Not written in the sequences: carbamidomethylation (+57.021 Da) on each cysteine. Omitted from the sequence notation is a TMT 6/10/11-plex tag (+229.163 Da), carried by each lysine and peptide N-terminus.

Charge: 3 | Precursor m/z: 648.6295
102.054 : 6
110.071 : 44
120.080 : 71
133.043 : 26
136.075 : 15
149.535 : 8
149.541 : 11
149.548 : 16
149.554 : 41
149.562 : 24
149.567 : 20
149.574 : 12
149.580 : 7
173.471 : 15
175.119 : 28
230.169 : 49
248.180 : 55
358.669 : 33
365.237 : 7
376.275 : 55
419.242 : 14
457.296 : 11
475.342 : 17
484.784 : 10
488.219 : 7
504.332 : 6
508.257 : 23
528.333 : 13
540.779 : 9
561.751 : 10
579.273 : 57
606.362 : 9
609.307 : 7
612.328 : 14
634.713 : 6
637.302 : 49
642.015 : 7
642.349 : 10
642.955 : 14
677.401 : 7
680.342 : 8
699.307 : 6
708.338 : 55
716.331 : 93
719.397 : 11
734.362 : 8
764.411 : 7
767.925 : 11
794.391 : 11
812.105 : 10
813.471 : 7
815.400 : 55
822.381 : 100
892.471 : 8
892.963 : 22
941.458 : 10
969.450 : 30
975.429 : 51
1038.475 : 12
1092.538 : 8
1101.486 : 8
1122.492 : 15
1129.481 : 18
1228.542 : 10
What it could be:
1. YDEANFCVHCMIR | firm, 99%
Molecular formula: C80[13C]4H127N22[15N]O24S3
Calculated monoisotopic mass: 1942.8691 Da
Mass error: -1.2 ppm
Intensity explained: 66%
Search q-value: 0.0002
Organism: Chaetomium thermophilum
Observed mass: 1942.867 Da
Residues whose order the peaks leave open: Y1-D2, M11-I12
What each peak is:
102.054 : 6 (imm. E)
110.071 : 44 (imm. H)
120.080 : 71 (imm. F)
133.043 : 26 (imm. C(cam))
136.075 : 15 (imm. Y)
149.535 : 8 (none)
149.541 : 11 (none)
149.548 : 16 (none)
149.554 : 41 (none)
149.562 : 24 (none)
149.567 : 20 (none)
149.574 : 12 (none)
149.580 : 7 (none)
173.471 : 15 (none)
175.119 : 28 (y1)
230.169 : 49 (tag ion)
248.180 : 55 (none)
358.669 : 33 (y5 2+)
365.237 : 7 (a1)
376.275 : 55 (none)
419.242 : 14 (y3)
457.296 : 11 (none)
475.342 : 17 (none)
484.784 : 10 (none)
488.219 : 7 (y7 2+)
504.332 : 6 (none)
508.257 : 23 (b2)
528.333 : 13 (none)
540.779 : 9 (none)
561.751 : 10 (y8 2+)
579.273 : 57 (y4)
606.362 : 9 (none)
609.307 : 7 (a3)
612.328 : 14 (none)
634.713 : 6 (none)
637.302 : 49 (b3)
642.015 : 7 (none)
642.349 : 10 (none)
642.955 : 14 (precursor-NH3 3+)
677.401 : 7 (none)
680.342 : 8 (a4)
699.307 : 6 (y5-NH3)
708.338 : 55 (b4)
716.331 : 93 (y5)
719.397 : 11 (none)
734.362 : 8 (none)
764.411 : 7 (none)
767.925 : 11 (none)
794.391 : 11 (a5)
812.105 : 10 (none)
813.471 : 7 (none)
815.400 : 55 (y6)
822.381 : 100 (b5)
892.471 : 8 (none)
892.963 : 22 (none)
941.458 : 10 (a6)
969.450 : 30 (b6)
975.429 : 51 (y7)
1038.475 : 12 (none)
1092.538 : 8 (none)
1101.486 : 8 (a7)
1122.492 : 15 (y8)
1129.481 : 18 (b7)
1228.542 : 10 (b8)

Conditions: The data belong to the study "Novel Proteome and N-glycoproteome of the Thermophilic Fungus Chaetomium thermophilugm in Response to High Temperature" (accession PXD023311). Source species: Thermochaetoides thermophila. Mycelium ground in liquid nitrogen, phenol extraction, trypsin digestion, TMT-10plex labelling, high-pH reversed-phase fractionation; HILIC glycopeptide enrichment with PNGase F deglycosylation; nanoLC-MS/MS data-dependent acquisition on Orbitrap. Sample conditions: strain: CGMCC 3.17990; material: mycelium; medium: CCM medium; time: 3 days growth; temperature: 30, 50 and 55 °C mixed in one TMT set; fraction: 3. The proteins underwent trypsin digestion. Instrument and fragmentation method: Q Exactive Plus, HCD.